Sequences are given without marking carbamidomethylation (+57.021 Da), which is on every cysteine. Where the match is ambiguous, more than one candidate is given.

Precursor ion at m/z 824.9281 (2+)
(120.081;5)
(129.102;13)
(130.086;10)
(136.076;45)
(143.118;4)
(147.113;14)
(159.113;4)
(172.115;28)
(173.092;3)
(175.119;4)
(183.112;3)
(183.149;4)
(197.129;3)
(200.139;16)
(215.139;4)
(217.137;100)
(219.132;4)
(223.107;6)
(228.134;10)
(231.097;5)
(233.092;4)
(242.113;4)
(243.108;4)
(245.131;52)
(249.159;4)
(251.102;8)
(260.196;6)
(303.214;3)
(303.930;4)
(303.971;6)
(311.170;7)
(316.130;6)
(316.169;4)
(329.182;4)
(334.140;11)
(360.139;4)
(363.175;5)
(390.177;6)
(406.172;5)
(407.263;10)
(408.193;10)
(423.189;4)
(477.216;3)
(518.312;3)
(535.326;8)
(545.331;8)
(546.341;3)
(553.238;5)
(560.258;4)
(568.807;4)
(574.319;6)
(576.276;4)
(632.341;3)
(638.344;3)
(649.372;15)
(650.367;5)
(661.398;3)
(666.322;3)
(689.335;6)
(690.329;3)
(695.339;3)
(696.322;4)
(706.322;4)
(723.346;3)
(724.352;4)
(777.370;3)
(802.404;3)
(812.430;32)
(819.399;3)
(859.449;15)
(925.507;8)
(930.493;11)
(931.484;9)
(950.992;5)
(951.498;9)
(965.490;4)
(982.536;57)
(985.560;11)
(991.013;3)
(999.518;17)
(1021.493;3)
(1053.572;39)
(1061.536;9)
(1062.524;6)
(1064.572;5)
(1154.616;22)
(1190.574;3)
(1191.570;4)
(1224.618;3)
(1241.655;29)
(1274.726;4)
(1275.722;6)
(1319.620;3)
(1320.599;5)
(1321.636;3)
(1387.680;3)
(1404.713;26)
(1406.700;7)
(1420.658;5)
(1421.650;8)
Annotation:
y1 147.113
y2 260.196
y3 407.263
y4 535.326
y5 649.372
y6 812.430
y7 925.507
y8 982.536
y9 1053.572
y10 1154.616
y11 1241.655
y12 1404.713
b2 245.131
b3 408.193
y1-H2O 129.102
y1-NH3 130.086
y5-NH3 632.341
y10-H2O++ 568.807
y11-NH3 1224.618
y12-NH3 1387.680
b3-H2O 390.177
b4-H2O 477.216
b7-H2O 706.322
b8-H2O 819.399
a2 217.137
int(TA) 173.092
int(YS-CO) 223.107
int(YS-H2O) 233.092
int(NQ) 243.108
int(YS) 251.102
int(YNQ) 406.172
int(YSTA) 423.189
int(YNQF) 553.238
imm. F 120.081
imm. Y 136.076
ID: MIYSTAGLYNQFIK
Match confidence: 90%
Modified residues: none
Elemental formula: C77H117N17O21S
Theoretical neutral mass: 1647.8331 Da
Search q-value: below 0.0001
Species: Mus musculus
Precursor neutral mass: 1647.842 Da
Probably mixed in: NLTEEMAGLDENIAK (2+, m/z 824.39): b2 228.134, b3 329.182, y5 574.319, y8 859.449, y9 930.493, y11 1190.574, y12 1319.620, y13 1420.658

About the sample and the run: The analysed material came from Mus musculus. Enzyme used for proteolysis: trypsin. Spectra were recorded on Q Exactive HF using HCD fragmentation.